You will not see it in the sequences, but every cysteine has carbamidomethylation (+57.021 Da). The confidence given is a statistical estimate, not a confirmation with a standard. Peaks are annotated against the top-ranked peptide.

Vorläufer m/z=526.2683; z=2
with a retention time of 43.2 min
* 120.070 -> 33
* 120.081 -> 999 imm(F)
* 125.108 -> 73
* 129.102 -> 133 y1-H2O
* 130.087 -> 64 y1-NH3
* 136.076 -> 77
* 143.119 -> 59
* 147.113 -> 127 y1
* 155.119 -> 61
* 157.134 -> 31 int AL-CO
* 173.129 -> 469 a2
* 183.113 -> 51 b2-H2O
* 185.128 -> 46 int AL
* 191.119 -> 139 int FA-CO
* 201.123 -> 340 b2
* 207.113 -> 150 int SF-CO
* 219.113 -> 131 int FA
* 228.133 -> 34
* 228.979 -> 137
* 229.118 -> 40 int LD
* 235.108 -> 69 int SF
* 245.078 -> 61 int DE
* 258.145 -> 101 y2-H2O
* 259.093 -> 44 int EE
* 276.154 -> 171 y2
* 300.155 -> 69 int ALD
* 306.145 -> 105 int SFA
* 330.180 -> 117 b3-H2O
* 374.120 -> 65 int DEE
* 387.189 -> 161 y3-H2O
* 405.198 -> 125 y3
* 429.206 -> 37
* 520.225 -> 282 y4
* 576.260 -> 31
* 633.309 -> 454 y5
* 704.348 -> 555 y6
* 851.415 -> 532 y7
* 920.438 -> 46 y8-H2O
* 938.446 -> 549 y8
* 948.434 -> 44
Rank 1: LSFALDEEK
Probability: 99%
Also possible: n/a
Modifications: none; Formula: C47H74N10O17; Error: -1.2 ppm; Matched intensity: 91%; Bond coverage: 8 of 8; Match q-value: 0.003; Order not fixed by the main ion series: none

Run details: Recorded for this sample: organism: Metallosphaera javensis and Candidatus Micrarchaeota ARM-1; material: whole cells; treatment: co-culture with symbiont ARM-1. Cleavage enzyme: trypsin. The fragmentation method was HCD, and the measurements were made on Orbitrap Exploris 480.